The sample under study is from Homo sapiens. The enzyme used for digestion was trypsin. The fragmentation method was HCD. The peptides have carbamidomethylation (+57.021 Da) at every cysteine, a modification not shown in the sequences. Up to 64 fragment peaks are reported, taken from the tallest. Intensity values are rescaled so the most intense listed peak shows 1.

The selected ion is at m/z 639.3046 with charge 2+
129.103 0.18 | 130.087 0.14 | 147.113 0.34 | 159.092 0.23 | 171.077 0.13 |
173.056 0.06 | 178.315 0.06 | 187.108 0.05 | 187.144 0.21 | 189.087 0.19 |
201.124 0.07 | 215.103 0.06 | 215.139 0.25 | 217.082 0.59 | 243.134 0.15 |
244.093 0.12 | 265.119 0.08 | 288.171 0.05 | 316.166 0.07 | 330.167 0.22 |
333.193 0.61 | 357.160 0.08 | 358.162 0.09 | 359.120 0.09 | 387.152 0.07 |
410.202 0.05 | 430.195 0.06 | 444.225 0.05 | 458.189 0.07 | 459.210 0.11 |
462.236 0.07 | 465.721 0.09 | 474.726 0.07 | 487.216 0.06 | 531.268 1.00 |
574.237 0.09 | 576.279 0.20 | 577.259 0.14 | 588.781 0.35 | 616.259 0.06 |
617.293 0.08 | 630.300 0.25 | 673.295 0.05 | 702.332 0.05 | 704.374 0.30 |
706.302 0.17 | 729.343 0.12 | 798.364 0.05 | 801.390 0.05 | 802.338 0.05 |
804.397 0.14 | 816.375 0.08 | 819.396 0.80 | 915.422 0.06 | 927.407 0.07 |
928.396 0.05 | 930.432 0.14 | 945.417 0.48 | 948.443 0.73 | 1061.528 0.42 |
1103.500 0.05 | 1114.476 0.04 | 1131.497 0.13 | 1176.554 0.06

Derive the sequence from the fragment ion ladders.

Since the precursor at m/z 639.3046 has charge 2+, its neutral mass is 1276.595 Da.

From a start of water plus a proton (19.018), the y ions read from the C-terminal end:
y1 147.113: +128.095 = K
y2 333.193: +186.080 = W
y3 462.236: +129.043 = E
y4 576.279: +114.043 = N
y5 704.374: +128.095 = K
y6 819.396: +115.022 = D
y7 948.443: +129.047 = E
y8 1061.528: +113.085 = L/I
y9 1176.554: +115.026 = D
Gap from the last y ion to MH+: 101.05 = T

b series read N-terminus first; origin at a proton (1.007):
b2 217.082: +216.075 = a mass that would fit D + T, or E + S
b3 330.167: +113.085 = L/I
b4 459.210: +129.043 = E
b5 574.237: +115.027 = D
b6 702.332: +128.095 = K
b7 816.375: +114.043 = N
b8 945.417: +129.042 = E
b9 1131.497: +186.080 = W
Taking water and the last b ion from MH+ leaves 128.09 = K

TDLEDKNEWK matches; calculated mass 1276.594 Da. These steps cannot tell L from I.

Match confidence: confident
Peak identities: y1-H2O at 129.103, y1-NH3 at 130.087, y1 at 147.113, imm. W at 159.092, a2 at 189.087, int. LE-CO at 215.139, b2 at 217.082, int. LE at 243.134, int. NE at 244.093, y2-NH3 at 316.166, b3 at 330.167, y2 at 333.193, int. DLE at 358.162, y6(2+) at 410.202, y3-H2O at 444.225, b4 at 459.210, y3 at 462.236, y7-H2O(2+) at 465.721, y7(2+) at 474.726, int. EDKN at 487.216, y8(2+) at 531.268, b5 at 574.237, y4 at 576.279, y9(2+) at 588.781, p-H2O(2+) at 630.300, b6 at 702.332, y5 at 704.374, b7-H2O at 798.364, y6-H2O at 801.390, b7 at 816.375, y6 at 819.396, b8-H2O at 927.407, b8-NH3 at 928.396, y7-H2O at 930.432, b8 at 945.417, y7 at 948.443, y8 at 1061.528, a9 at 1103.500, b9-NH3 at 1114.476, b9 at 1131.497, y9 at 1176.554